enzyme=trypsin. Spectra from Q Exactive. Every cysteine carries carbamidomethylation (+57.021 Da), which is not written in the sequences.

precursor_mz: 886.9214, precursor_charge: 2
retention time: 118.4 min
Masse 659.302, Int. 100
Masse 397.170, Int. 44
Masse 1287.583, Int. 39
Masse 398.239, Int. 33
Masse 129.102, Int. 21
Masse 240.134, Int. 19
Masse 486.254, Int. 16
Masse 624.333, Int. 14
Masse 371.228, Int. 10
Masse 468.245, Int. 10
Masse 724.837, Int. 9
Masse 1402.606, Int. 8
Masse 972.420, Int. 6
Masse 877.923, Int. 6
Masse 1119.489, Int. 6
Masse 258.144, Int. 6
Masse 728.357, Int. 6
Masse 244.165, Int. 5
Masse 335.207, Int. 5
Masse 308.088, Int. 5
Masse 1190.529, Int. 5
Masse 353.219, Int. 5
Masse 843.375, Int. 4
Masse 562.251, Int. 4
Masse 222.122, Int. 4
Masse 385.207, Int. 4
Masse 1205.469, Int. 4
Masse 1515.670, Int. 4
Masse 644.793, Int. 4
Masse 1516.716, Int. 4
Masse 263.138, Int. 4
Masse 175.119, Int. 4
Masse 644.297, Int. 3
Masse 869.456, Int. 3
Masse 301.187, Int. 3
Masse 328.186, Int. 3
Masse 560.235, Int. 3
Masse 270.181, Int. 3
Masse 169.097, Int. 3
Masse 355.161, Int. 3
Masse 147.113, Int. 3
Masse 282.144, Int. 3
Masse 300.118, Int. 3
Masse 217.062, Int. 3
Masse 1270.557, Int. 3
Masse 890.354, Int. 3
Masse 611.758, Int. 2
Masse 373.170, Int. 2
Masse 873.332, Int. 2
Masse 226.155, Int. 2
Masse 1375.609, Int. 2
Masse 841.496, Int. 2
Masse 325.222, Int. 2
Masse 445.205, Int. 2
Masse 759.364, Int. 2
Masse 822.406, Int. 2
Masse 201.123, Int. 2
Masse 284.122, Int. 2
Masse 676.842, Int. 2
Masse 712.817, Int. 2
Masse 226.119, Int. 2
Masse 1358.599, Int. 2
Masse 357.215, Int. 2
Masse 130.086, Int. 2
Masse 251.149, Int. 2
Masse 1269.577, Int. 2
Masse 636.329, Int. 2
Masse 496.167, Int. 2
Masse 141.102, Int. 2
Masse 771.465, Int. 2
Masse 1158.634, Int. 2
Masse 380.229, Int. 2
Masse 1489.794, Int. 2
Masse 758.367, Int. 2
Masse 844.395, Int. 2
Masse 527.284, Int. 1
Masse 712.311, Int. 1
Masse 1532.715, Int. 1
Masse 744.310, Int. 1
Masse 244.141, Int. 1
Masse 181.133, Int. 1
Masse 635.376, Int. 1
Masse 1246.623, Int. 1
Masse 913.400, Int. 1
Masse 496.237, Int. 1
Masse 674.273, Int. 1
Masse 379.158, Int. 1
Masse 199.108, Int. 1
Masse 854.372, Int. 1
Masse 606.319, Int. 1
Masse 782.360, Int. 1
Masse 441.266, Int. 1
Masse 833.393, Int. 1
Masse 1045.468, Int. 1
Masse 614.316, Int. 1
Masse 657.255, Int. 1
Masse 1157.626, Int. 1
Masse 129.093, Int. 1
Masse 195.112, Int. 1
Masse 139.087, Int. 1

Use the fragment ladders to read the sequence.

The precursor appears at m/z 886.9214 with charge 2+; its neutral mass is 1771.828 Da.

y ions, from the C-terminus, starting at water plus a proton (19.018):
y1 147.113: +128.095 = K
y2 244.165: +97.052 = P
y3 301.187: +57.022 = G
y4 398.239: +97.052 = P
y5 527.284: +129.045 = E
y6 614.316: +87.032 = S
y7 728.357: +114.041 = N
y8 843.375: +115.018 = D
y9 972.420: +129.045 = E
y10 1119.489: +147.069 = F
y11 1190.529: +71.040 = A
y12 1287.583: +97.054 = P
y13 1402.606: +115.023 = D
y14 1515.670: +113.064 = L/I
From: last y ion; to: whole peptide (MH+); difference: 257.17 = a gap that may be R + T (this step gives no order)

From the N-terminus, the b series, with one proton (1.007) as its origin:
b2 258.144: +257.137 = a gap that may be E + K, or R + T (this step gives no order)
b3 371.228: +113.084 = L/I
b4 486.254: +115.026 = D
b? 1045.468: +559.214 = a gap (residues unknown)

Combined: <gap 257.137>LDPAFEDNSEPGPK. These steps give only the mass of each gap. Read L as L or I.

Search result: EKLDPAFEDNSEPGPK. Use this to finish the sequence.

257.137 = EK (calculated 257.138)
The peptide's calculated mass is 1771.826 Da.

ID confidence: secure, 99%
Ion assignments:
- y12, 1287.583
- y4, 398.239
- y1-H2O, 129.102
- b2-H2O, 240.134
- b4, 486.254
- b3, 371.228
- b4-H2O, 468.245
- y13, 1402.606
- y9, 972.420
- precursor-H2O(2+), 877.923
- y10, 1119.489
- b2, 258.144
- y7, 728.357
- y2, 244.165
- y11, 1190.529
- b3-H2O, 353.219
- y8, 843.375
- y14, 1515.670
- y12(2+) iso1, 644.793
- y12(2+), 644.297
- y3, 301.187
- internal PAFED, 560.235
- y1, 147.113
- y12-NH3, 1270.557
- y2-H2O, 226.155
- b12, 1375.609
- internal PAFE, 445.205
- y15(2+), 822.406
- internal DPA, 284.122
- internal KLD, 357.215
- y1-NH3, 130.086
- y12-H2O, 1269.577
- b6-H2O, 636.329
- y4-H2O, 380.229
- y5, 527.284
- internal PAFEDN, 674.273
- b9, 1045.468
- y6, 614.316